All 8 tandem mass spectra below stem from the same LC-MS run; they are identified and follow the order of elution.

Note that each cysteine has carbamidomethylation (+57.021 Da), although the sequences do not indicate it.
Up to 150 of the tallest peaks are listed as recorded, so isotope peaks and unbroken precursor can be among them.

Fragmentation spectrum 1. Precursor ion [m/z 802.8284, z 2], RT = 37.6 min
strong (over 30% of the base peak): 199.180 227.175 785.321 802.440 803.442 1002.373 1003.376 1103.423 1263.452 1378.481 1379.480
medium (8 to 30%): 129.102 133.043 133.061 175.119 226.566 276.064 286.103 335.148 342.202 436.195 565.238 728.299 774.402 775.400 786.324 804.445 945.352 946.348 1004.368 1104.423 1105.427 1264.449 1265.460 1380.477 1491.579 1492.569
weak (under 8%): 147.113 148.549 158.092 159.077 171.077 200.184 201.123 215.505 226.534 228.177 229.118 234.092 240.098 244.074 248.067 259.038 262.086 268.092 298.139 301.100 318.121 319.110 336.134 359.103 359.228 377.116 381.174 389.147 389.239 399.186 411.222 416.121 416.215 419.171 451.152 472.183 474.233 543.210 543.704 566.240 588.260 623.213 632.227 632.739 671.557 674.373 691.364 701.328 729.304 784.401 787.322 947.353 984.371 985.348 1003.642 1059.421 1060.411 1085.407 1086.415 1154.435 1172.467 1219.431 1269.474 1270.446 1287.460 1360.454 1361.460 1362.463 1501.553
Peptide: ILDCTGCGYETCR
Certainty: 99%
PTMs: only the fixed ones | Chemical formula: C63H101N19O24S3 | Calculated monoisotopic mass: 1603.6429 Da | Intensity explained: 76% | Source protein: Iron only hydrogenase large subunit (Ferpe_0857, H9UBS8) | Taxon: Fervidobacterium pennivorans
Ion assignments:
133.04  Imm-C(cam)
158.09  y1-17
159.08  int(TG)
175.12  y1
199.18  a2
200.18  a2+i
201.12  int(LD-28)
227.18  b2
228.18  b2+i
229.12  int(LD)
234.09  int(CT-28)
244.07  int(CT-18)
248.07  int(DC-28)
262.09  int(CT)
276.06  int(DC)
318.12  y2-17
335.15  y2
342.20  b3
389.15  int(LDC)
419.17  y3-17
436.20  y3
543.21  y9-18(2+)
543.70  y9-17(2+)
565.24  y4
566.24  y4+i
632.23  y10(2+)
728.30  y5
729.30  y5+i
785.32  y6
786.32  y6+i
787.32  y6+2i
945.35  y7
946.35  y7+i
947.35  y7+2i
984.37  y8-18
985.35  y8-17
1002.37  y8
1003.38  y8+i
1085.41  y9-18
1086.42  y9-18+i
1103.42  y9
1104.42  y9+i
1105.43  y9+2i
1263.45  y10
1264.45  y10+i
1265.46  y10+2i
1360.45  y11-18
1361.46  y11-17
1362.46  y11-17+i
1378.48  y11
1379.48  y11+i
1380.48  y11+2i
1491.58  y12
1492.57  y12+i

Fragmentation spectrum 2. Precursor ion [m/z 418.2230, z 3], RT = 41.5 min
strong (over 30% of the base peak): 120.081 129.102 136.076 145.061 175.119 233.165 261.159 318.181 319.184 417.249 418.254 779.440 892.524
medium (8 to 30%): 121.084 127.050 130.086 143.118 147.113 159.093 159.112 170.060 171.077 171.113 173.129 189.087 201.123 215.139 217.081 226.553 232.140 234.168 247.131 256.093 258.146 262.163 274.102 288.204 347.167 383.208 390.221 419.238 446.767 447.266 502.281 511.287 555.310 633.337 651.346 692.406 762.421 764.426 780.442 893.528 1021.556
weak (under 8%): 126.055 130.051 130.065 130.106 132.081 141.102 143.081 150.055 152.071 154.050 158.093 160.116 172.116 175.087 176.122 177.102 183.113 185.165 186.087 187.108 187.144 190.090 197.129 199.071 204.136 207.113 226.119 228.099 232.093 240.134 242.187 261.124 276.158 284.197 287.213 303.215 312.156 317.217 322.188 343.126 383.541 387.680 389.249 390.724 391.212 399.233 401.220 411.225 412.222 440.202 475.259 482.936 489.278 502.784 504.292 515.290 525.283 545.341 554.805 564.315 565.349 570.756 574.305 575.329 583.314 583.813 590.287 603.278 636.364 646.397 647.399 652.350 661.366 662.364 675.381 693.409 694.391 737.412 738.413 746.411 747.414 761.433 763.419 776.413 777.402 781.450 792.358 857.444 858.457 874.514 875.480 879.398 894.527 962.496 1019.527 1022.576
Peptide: SGSELSFRIEK
Certainty: 99%
PTMs: none | Chemical formula: C54H89N15O19 | Calculated monoisotopic mass: 1251.6459 Da | Intensity explained: 38% | Source protein: Uncharacterized protein (Ferpe_1171, H9UCM5) | Taxon: Fervidobacterium pennivorans
Ion assignments:
120.08  Imm-F
121.08  Imm-F+i
127.05  b2-18
129.10  y1-18
130.09  y1-17
145.06  b2
147.11  y1
232.09  b3
256.09  int(GSE-18)
258.15  y2-18
274.10  int(GSE)
276.16  y2
343.13  b4-18
390.22  y6(2+)
390.72  y6(2+)+i
399.23  int(RIE)
412.22  parent-18(3+)
446.77  y7(2+)
447.27  y7(2+)+i
502.28  y8-18(2+)
502.78  y8-18(2+)+i
504.29  int(LSFR)
511.29  y8(2+)
545.34  y4
554.81  y9(2+)
555.31  y9(2+)+i
574.31  y10-18(2+)
583.31  y10(2+)
583.81  y10(2+)+i
675.38  y5-17
692.41  y5
693.41  y5+i
761.43  y6-18
762.42  y6-17
763.42  y6-17+i
779.44  y6
780.44  y6+i
781.45  y6+2i
874.51  y7-18
892.52  y7
893.53  y7+i
894.53  y7+2i

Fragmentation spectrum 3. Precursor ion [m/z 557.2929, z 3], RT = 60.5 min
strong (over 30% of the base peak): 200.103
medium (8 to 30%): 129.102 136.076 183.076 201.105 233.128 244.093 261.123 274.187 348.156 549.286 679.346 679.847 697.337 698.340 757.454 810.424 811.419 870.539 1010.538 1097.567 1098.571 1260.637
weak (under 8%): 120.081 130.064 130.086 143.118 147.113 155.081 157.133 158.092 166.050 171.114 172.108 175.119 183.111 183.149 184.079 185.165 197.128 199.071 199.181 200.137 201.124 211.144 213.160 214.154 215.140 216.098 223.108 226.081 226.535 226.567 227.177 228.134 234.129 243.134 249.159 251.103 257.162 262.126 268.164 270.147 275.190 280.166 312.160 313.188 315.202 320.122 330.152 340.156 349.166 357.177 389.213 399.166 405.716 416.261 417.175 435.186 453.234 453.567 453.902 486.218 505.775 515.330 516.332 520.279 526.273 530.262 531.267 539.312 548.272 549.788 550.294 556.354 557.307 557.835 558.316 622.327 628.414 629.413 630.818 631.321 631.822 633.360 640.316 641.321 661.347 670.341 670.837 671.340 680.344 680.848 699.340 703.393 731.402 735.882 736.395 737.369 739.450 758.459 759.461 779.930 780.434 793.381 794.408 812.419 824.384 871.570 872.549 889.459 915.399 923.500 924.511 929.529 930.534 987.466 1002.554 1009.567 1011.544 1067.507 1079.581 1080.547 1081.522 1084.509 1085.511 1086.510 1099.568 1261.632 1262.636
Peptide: AQIPYSSLLGNHDVR
Certainty: 99%
PTMs: none | Chemical formula: C73H116N22O23 | Calculated monoisotopic mass: 1668.8584 Da | Intensity explained: 66% | Source protein: Phosphohydrolase (Ferpe_1640, H9UDV5) | Taxon: Fervidobacterium pennivorans
Ion assignments:
136.08  Imm-Y
143.12  int(LG-28)
158.09  y1-17
171.11  int(LG)
172.11  a2
175.12  y1
183.08  b2-17
183.15  int(IP-28)
184.08  b2-17+i
199.18  int(LL-28)
200.10  b2
201.11  b2+i
201.12  int(SL)
211.14  int(IP)
223.11  int(YS-28)
227.18  int(LL)
233.13  int(PY-28)
234.13  int(PY-28)+i
251.10  int(YS)
257.16  y2-17
261.12  int(PY)
262.13  int(PY)+i
274.19  y2
275.19  y2+i
313.19  b3
348.16  int(PYS)
349.17  y6(2+)
389.21  y3
405.72  y7(2+)
435.19  int(PYSS)
453.23  y12(3+)
505.78  y9(2+)
526.27  y4
548.27  int(PYSSL)
549.29  y10(2+)
549.79  y10(2+)+i
550.29  y10(2+)+2i
630.82  y11(2+)
631.32  y11(2+)+i
631.82  y11(2+)+2i
640.32  y5
641.32  y5+i
670.34  y12-18(2+)
670.84  y12-17(2+)
671.34  y12-17(2+)+i
679.35  y12(2+)
679.85  y12(2+)+i
680.34  y12(2+)+2i
680.85  y12(2+)+3i
697.34  y6
698.34  y6+i
699.34  y6+2i
735.88  y13(2+)
793.38  y7-17
810.42  y7
923.50  y8
924.51  y8+i
1010.54  y9
1011.54  y9+i
1080.55  y10-17
1097.57  y10
1098.57  y10+i
1099.57  y10+2i
1260.64  y11
1261.63  y11+i
1262.64  y11+2i
Likely co-fragmented peptide: NEIEIVQLR/2 at m/z 557.32, with b2 244.09, b3 357.18, y3 416.26, b4 486.22, y4 515.33, y5 628.41, y6 757.45, y7 870.54

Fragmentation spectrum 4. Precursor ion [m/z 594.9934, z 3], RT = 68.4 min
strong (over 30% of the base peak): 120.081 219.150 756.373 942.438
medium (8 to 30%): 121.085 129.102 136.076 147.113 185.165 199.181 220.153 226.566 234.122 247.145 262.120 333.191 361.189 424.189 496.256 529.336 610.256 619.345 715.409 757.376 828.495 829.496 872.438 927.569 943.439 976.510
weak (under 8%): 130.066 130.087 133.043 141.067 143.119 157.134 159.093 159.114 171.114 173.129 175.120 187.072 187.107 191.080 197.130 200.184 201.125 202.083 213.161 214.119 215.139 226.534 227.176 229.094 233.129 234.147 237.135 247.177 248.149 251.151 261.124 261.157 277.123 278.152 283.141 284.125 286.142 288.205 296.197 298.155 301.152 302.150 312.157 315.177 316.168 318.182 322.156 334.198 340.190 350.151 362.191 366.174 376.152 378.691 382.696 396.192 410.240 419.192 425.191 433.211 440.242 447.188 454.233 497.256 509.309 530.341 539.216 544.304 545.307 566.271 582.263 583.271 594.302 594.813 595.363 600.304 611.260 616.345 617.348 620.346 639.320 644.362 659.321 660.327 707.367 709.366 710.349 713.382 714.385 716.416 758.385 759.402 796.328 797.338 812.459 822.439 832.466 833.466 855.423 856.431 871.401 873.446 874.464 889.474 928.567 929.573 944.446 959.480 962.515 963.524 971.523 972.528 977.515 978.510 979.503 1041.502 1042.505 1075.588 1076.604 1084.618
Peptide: LINSVADVVNNDPVVSK
Certainty: 90%
PTMs: none | Chemical formula: C77H131N21O27 | Calculated monoisotopic mass: 1781.9523 Da | Intensity explained: 9% | Source protein: Alpha-1,4 glucan phosphorylase (Ferpe_1806, H9UEB6) | Taxon: Fervidobacterium pennivorans
Ion assignments:
129.10  y1-18
130.09  y1-17
147.11  y1
199.18  a2
200.18  a2+i
227.18  b2
234.15  y2
410.24  b4-18
509.31  b5-18
529.34  y5
530.34  y5+i
644.36  y6
713.38  b7
714.39  b7+i
812.46  b8
855.42  y8-17
856.43  y8-17+i
872.44  y8
873.45  y8+i
971.52  y9
972.53  y9+i
Likely co-fragmented peptide: NFVLVAQEIR/2 at m/z 594.84, with y1 175.12, b2 262.12, y2 288.21, b3 361.19, y4 545.31, y5 616.35, y6 715.41, y7 828.50, y8 927.57

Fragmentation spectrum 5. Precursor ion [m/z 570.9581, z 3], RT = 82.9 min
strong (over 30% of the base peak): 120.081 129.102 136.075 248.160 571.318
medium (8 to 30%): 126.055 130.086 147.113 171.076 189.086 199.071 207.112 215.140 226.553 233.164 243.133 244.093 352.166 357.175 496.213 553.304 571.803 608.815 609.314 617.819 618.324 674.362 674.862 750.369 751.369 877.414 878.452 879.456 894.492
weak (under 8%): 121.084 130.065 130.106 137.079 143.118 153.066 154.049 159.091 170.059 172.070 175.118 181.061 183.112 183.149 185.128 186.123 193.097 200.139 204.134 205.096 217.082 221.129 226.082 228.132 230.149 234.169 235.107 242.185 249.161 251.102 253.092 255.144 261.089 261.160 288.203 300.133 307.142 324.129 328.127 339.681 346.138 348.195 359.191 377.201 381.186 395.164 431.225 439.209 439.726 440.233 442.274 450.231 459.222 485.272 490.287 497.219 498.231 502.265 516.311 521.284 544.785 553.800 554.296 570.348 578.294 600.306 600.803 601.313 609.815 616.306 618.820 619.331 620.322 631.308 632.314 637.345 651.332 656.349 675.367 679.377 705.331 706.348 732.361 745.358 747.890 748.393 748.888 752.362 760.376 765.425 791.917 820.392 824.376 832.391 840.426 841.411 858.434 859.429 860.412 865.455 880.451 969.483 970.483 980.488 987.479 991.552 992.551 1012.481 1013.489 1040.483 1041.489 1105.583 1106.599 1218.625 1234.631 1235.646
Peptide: ESFIENLKMELETK
Certainty: 99%
PTMs: none | Chemical formula: C75H123N17O26S | Calculated monoisotopic mass: 1709.8546 Da | Intensity explained: 53% | Source protein: Ribonuclease Y (rny, H9UDW2) | Taxon: Fervidobacterium pennivorans
Ion assignments:
120.08  Imm-F
121.08  Imm-F+i
129.10  y1-18
130.09  y1-17
130.11  y1-18+i
147.11  y1
189.09  a2
199.07  b2-18
200.14  int(NL-28)
207.11  int(SF-28)
215.14  int(IE-28)
217.08  b2
226.08  int(EN-18)
228.13  int(NL)
230.15  y2-18
233.16  int(FI-28)
234.17  int(FI-28)+i
235.11  int(SF)
242.19  int(LK)
243.13  int(IE)
244.09  int(EN)
248.16  y2
249.16  y2+i
261.09  int(ME)
261.16  int(FI)
346.14  b3-18
357.18  int(IEN)
359.19  y3-18
377.20  y3
431.23  y7-17(2+)
459.22  b4-18
485.27  int(ENLK)
490.29  y4
502.27  int(LKME)
544.79  y9-17(2+)
553.30  y9(2+)
553.80  y9(2+)+i
608.82  y10-18(2+)
609.31  y10-18(2+)+i
609.82  y10-18(2+)+2i
617.82  y10(2+)
618.32  y10(2+)+i
618.82  y10(2+)+2i
674.36  y11(2+)
674.86  y11(2+)+i
675.37  y11(2+)+2i
732.36  b12(2+)
747.89  y12(2+)
748.39  y12(2+)+i
748.89  y12(2+)+2i
750.37  y6
751.37  y6+i
991.55  y8
992.55  y8+i
1105.58  y9
1234.63  y10

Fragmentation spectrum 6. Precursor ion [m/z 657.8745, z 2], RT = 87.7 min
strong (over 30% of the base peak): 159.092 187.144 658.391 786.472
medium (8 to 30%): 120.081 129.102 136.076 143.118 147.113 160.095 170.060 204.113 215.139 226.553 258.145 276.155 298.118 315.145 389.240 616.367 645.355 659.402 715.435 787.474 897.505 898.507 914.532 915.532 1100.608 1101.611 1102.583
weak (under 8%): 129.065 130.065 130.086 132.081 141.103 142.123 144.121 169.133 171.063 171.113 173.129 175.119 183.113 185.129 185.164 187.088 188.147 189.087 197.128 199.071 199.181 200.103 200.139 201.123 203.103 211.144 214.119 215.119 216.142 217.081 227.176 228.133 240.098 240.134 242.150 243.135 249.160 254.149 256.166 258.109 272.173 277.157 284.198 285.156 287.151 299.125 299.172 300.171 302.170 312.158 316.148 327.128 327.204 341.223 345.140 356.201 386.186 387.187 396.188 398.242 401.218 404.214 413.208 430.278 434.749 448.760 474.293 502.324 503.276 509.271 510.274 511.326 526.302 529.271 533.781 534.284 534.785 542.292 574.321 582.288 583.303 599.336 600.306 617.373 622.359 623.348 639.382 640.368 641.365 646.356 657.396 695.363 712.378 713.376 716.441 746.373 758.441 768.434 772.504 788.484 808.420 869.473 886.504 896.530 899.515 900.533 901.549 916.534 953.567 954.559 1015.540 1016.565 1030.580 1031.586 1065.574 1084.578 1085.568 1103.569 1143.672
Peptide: TLWQAVNLLEK
Certainty: 99%
PTMs: none | Chemical formula: C61H99N15O17 | Calculated monoisotopic mass: 1313.7343 Da | Intensity explained: 59% | Source protein: ATPase component of various ABC-type transport systems with duplicated ATPase domain (Ferpe_0405, H9UAK2) | Taxon: Fervidobacterium pennivorans
Ion assignments:
129.10  y1-18
130.09  y1-17
143.12  int(AV-28)
144.12  int(AV-28)+i
147.11  y1
159.09  Imm-W
160.10  Imm-W+i
171.11  int(AV)
187.14  a2
188.15  a2+i
197.13  b2-18
199.18  int(LL-28)
200.10  int(QA)
200.14  int(NL-28)
214.12  int(VN)
215.14  b2
216.14  b2+i
227.18  int(LL)
228.13  int(NL)
243.14  int(LE)
258.15  y2-18
276.16  y2
277.16  y2+i
285.16  int(AVN)
287.15  int(WQ-28)
299.17  int(QAV)
300.17  y5-17(2+)
315.15  int(WQ)
316.15  int(WQ)+i
327.20  int(VNL)
389.24  y3
398.24  int(AVNL)
401.22  b3
448.76  y8-18(2+)
502.32  y4
542.29  y9-17(2+)
599.34  y5-17
616.37  y5
617.37  y5+i
715.44  y6
716.44  y6+i
786.47  y7
787.47  y7+i
788.48  y7+2i
897.51  y8-17
898.51  y8-17+i
899.52  y8-17+2i
914.53  y8
915.53  y8+i
916.53  y8+2i
1100.61  y9
1101.61  y9+i

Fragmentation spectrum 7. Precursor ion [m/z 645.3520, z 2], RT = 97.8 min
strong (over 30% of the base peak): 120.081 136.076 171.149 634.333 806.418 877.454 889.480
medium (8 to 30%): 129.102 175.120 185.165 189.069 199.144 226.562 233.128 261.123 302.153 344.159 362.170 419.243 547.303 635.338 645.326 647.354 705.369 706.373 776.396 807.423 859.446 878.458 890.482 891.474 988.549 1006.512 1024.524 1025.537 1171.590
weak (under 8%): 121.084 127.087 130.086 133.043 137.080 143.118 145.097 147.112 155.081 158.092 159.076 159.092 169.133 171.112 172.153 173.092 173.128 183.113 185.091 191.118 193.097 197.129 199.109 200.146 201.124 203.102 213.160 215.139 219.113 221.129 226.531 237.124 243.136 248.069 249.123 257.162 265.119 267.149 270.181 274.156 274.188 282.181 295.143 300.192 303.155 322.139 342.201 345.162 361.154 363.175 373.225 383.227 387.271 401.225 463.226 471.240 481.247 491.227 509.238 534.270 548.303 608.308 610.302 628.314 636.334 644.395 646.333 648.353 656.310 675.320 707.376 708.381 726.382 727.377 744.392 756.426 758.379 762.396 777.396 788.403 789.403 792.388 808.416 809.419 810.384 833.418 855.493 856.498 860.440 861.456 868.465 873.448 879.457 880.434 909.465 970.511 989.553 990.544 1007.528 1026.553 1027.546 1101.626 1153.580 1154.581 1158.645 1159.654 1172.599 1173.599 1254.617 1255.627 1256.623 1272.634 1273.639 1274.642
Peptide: MGLVLELDLMR
Certainty: 99%
PTMs: none | Chemical formula: C56H100N14O16S2 | Calculated monoisotopic mass: 1288.6883 Da | Intensity explained: 21% | Source protein: Monosaccharide ABC transporter ATP-binding protein, CUT2 family (Ferpe_0156, H9U9W6) | Taxon: Fervidobacterium pennivorans
Ion assignments:
158.09  y1-17
175.12  y1
189.07  b2
270.18  int(GLV)
274.16  a3
302.15  b3
303.16  b3+i
342.20  int(VLE)
373.23  a4
401.23  b4
419.24  y3
534.27  y4
647.35  y5
648.35  y5+i
756.43  b7
758.38  y6-18
776.40  y6
777.40  y6+i
889.48  y7
890.48  y7+i
988.55  y8
989.55  y8+i
1101.63  y9
1158.65  y10
1159.65  y10+i
Likely co-fragmented peptide: VVTTPYTFFATASCIVR/3 at m/z 645.00, with b2 199.14, y2 274.19, b3 300.19, y3 387.27, y4 547.30, y5 634.33, y6 705.37, y7 806.42, y8 877.45, b8 909.47, y9 1024.52, y10 1171.59, y11 1272.63

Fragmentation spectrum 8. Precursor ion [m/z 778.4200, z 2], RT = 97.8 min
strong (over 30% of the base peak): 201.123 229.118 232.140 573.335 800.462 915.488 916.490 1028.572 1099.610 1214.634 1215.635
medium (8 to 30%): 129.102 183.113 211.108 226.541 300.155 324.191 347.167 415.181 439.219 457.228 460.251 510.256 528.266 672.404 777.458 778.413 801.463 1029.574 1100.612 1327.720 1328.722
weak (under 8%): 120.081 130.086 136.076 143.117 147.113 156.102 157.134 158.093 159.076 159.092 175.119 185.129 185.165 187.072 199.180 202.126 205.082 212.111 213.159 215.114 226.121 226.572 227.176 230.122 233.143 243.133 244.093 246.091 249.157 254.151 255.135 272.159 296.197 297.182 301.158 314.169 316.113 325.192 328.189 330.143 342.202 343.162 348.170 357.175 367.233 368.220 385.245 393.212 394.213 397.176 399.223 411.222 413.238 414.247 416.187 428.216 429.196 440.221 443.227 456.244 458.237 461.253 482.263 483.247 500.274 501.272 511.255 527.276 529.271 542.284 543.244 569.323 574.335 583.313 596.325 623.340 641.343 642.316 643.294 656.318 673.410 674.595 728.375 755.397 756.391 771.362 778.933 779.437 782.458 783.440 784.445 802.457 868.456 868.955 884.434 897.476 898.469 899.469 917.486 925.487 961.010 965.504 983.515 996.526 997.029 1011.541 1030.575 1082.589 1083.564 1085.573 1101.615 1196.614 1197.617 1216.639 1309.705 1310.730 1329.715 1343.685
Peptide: EVLDAIDQVILDGR
Certainty: 99%
PTMs: none | Chemical formula: C67H114N18O24 | Calculated monoisotopic mass: 1554.8253 Da | Intensity explained: 85% | Source protein: PLP-dependent enzyme possibly involved in cell wall biogenesis (Ferpe_0596, H9UB33) | Taxon: Fervidobacterium pennivorans
Ion assignments:
157.13  int(AI-28)
158.09  y1-17
159.08  int(DA-28)
175.12  y1
185.13  int(AI)
185.17  int(VL-28)
187.07  int(DA)
199.18  int(IL-28)
201.12  a2
202.13  a2+i
211.11  b2-18
212.11  b2-18+i
213.16  int(VL)
215.11  y2-17
227.18  int(IL)
229.12  b2
230.12  b2+i
232.14  y2
233.14  y2+i
244.09  int(DQ)
300.16  int(LDA)
301.16  int(LDA)+i
324.19  b3-18
325.19  b3-18+i
328.19  int(VLD)
330.14  y3-17
342.20  b3
343.16  int(DQV)
347.17  y3
348.17  y3+i
357.18  int(IDQ)
399.22  int(VLDA)
413.24  int(LDAI)
415.18  int(DAID)
416.19  int(DAID)+i
428.22  int(AIDQ)
439.22  b4-18
440.22  b4-18+i
443.23  y4-17
456.24  int(IDQV)
457.23  b4
460.25  y4
461.25  y4+i
500.27  a5
510.26  b5-18
511.26  b5-18+i
528.27  b5
529.27  b5+i
573.34  y5
574.34  y5+i
623.34  b6-18
641.34  b6
672.40  y6
673.41  y6+i
778.41  parent(2+)
782.46  y7-18
783.44  y7-17
784.45  y7-17+i
800.46  y7
801.46  y7+i
884.43  b8
897.48  y8-18
898.47  y8-17
899.47  y8-17+i
915.49  y8
916.49  y8+i
917.49  y8+2i
1011.54  y9-17
1028.57  y9
1029.57  y9+i
1030.58  y9+2i
1082.59  y10-17
1099.61  y10
1100.61  y10+i
1101.62  y10+2i
1197.62  y11-17
1214.63  y11
1215.64  y11+i
1216.64  y11+2i
1309.71  y12-18
1327.72  y12
1328.72  y12+i
1329.72  y12+2i

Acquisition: Taxonomy: Fervidobacterium pennivorans DSM 9078. Recorded for this sample: strain: DSM 9078; genome: CP003260. Proteins were digested with trypsin. Run on Orbitrap Exploris 480.